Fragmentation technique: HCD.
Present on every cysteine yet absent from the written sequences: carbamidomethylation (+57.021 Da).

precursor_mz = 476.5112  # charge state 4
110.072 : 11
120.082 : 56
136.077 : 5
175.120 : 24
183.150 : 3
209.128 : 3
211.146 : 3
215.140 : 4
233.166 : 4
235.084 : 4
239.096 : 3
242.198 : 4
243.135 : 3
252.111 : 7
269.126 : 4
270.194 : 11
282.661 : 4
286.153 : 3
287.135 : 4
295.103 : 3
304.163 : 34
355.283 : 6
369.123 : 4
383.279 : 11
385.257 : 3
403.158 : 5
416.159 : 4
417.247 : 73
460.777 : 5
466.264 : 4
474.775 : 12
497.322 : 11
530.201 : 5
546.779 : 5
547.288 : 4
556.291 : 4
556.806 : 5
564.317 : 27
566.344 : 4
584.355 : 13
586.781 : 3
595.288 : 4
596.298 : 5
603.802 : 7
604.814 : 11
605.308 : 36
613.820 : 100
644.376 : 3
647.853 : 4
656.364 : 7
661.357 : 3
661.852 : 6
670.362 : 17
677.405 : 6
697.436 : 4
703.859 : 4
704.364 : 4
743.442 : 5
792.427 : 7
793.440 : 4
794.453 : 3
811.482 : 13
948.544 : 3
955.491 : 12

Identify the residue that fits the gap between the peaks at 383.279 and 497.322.
They sit 114.043 apart, and that matches asparagine (N) (residue mass 114.043).

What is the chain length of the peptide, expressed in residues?
15 residues long.

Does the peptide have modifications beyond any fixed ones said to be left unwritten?
None to report.

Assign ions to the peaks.
| m/z | ion |
|---|---|
| 175.120 | y1 |
| 304.163 | y2 |
| 417.247 | y3 |
| 209.128 | y3++ |
| 564.317 | y4 |
| 282.661 | y4++ |
| 677.405 | y5 |
| 792.427 | y6 |
| 955.491 | y7 |
| 546.779 | y8++ |
| 603.802 | y9++ |
| 703.859 | y11++ |
| 270.194 | b2 |
| 383.279 | b3 |
| 497.322 | b4 |
| 584.355 | b5 |
| 697.436 | b6 |
| 811.482 | b7 |
| 948.544 | b8 |
| 474.775 | b8++ |
| 613.820 | b10++ |
| 670.362 | b11++ |
| 286.153 | y2-H2O |
| 287.135 | y2-NH3 |
| 547.288 | y4-NH3 |
| 595.288 | y9-NH3++ |
| 566.344 | b5-H2O |
| 794.453 | b7-NH3 |
| 466.264 | b8-NH3++ |
| 604.814 | b10-H2O++ |
| 605.308 | b10-NH3++ |
| 661.357 | b11-H2O++ |
| 661.852 | b11-NH3++ |
| 242.198 | a2 |
| 355.283 | a3 |
| 215.140 | internal IE-CO |
| 243.135 | internal IE |
| 252.111 | internal NH |
| 416.159 | internal HYD |
| 530.201 | internal NHYD |
| 110.072 | imm(H) |
| 120.082 | imm(F) |
| 136.077 | imm(Y) |
| 704.364 | y11++ 13C |

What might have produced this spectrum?
RLINSINHYDLFIER
How sure: almost certain, 99%